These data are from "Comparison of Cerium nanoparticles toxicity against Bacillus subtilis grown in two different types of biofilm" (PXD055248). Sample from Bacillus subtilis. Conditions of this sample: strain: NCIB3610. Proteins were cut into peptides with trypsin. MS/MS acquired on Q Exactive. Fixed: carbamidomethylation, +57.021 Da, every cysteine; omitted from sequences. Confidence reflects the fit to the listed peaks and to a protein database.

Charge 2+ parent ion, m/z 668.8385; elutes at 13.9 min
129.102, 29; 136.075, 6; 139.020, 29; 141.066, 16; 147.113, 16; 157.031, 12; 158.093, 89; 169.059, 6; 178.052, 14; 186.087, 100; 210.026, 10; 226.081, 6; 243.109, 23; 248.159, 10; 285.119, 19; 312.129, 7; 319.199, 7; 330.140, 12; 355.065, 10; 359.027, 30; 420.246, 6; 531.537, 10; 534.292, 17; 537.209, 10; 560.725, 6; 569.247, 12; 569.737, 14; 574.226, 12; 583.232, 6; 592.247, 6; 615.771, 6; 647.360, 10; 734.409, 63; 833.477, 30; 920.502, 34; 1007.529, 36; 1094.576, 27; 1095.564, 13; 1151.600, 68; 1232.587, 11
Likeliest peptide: NAGSSSVSINTATK
Certainty: 99%
Mods: none
Precursor error: -0.4 ppm
Bonds covered: 12 of 13
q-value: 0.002
Precursor neutral mass: 1335.662 Da
Specificity: one end was not made by the enzyme
Order taken from the database: N1-A2
Peaks accounted for:
129.10,y_1-H2O
147.11,y_1
158.09,a_2
169.06,b_2-NH3
186.09,b_2
226.08,b_3-NH3
243.11,b_3
248.16,y_2
312.13,b_4-H2O
319.20,y_3
330.14,b_4
420.25,y_4
534.29,y_5
647.36,y_6
734.41,y_7
833.48,y_8
920.50,y_9
1007.53,y_10
1094.58,y_11
1151.60,y_12